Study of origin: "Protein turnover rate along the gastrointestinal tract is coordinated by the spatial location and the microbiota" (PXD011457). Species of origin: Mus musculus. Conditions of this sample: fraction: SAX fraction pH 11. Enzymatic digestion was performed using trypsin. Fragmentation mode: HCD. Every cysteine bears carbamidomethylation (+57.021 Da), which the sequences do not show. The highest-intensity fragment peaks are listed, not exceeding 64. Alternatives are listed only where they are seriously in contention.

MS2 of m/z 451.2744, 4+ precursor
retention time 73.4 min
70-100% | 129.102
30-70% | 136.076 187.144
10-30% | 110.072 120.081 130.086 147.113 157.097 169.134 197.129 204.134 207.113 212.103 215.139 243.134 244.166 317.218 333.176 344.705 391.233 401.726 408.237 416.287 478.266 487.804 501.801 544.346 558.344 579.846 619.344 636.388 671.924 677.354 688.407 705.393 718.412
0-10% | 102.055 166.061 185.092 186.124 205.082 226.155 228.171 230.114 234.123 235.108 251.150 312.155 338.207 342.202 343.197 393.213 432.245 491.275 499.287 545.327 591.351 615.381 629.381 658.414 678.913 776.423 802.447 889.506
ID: LHGRTLRPALVGVVKDA (strong)
Mods: none; Monoisotopic mass: 1801.0686 Da; Explained intensity: 11%; Bond coverage: 7 of 16; Source protein: GrpE protein homolog 1, mitochondrial (Grpel1, Q99LP6); Protein's organism: Mus musculus; Order not shown by the fragments: L1-H2, G3-A9, V11-G12, D16-A17
Peak annotations: [(110.07, "immonium H"), (205.08, "y2"), (251.15, "b2"), (333.18, "y3"), (432.25, "y4"), (501.80, "b9 2+"), (558.34, "b10 2+"), (636.39, "b12 2+")]